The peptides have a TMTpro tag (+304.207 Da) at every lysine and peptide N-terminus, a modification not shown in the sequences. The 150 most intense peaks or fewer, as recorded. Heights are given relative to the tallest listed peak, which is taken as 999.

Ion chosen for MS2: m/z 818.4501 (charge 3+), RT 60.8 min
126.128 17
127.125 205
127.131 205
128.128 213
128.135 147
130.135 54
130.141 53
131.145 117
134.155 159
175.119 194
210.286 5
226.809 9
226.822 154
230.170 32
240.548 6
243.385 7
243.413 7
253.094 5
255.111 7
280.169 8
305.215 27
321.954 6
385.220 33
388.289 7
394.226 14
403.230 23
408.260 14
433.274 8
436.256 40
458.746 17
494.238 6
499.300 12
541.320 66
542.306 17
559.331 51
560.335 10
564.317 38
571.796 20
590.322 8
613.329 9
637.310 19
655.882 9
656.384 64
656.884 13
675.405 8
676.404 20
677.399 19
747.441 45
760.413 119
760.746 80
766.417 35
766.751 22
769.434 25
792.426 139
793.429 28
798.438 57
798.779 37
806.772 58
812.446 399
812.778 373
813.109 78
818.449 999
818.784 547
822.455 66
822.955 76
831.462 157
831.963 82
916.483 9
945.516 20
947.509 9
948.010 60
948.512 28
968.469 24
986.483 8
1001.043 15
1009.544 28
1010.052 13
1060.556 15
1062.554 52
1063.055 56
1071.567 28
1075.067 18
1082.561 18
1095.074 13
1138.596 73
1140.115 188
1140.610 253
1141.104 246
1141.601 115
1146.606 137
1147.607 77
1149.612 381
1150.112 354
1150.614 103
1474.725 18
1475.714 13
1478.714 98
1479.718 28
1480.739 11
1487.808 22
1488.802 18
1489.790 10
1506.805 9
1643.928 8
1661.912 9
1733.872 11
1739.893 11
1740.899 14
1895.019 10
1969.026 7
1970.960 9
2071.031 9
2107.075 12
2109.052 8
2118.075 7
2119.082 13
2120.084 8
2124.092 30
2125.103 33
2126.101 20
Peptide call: MQIDSKPEELDRLDR, near certain
Modifications: only the fixed ones | Precursor mass error: +1.8 ppm | Intensity explained: 69% | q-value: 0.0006 | Order not shown by the fragments: I3-D4, S5-K6, P7-E8, L10-D11, L13-D14
Fragment ions:
precursor+++ 818.449
precursor+++ M+1 818.784
precursor-H2O+++ 812.446
precursor-H2O+++ M+1 812.778
b14++ M+1 1140.610
b14++ M+2 1141.104
reporter 128.128
reporter 127.125
reporter 127.131
y1 175.119
b14++ 1140.115
reporter 134.155
y11++ 831.462
reporter 128.135
b4 792.426
reporter 131.145
b14++ M+3 1141.601
y11++ M+1 831.963
precursor-H2O+++ M+2 813.109
y11-NH3++ 822.955
y11-H2O++ 822.455
y4-H2O 541.320
b6++ 656.384
b11++ 948.010
reporter 130.135
reporter 130.141
y4 559.331
b1 436.256
b2 564.317
y3-H2O 385.220
b4 M+1 793.429
b11++ M+1 948.512
y14++ 1009.544
whole tag 305.215
b8++ 769.434
y3 403.230
y9++ 571.796
y13++ 945.516
reporter 126.128
y7++ 458.746
y4-NH3 542.306
y6++ 394.226
a1 408.260
b6++ M+1 656.884
y14++ M+1 1010.052
y4 M+1 560.335
b11 1895.019
y7 916.483
y11 1661.912
y4++ 280.169

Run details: Cleaved with trypsin. Measured on Orbitrap Fusion Lumos.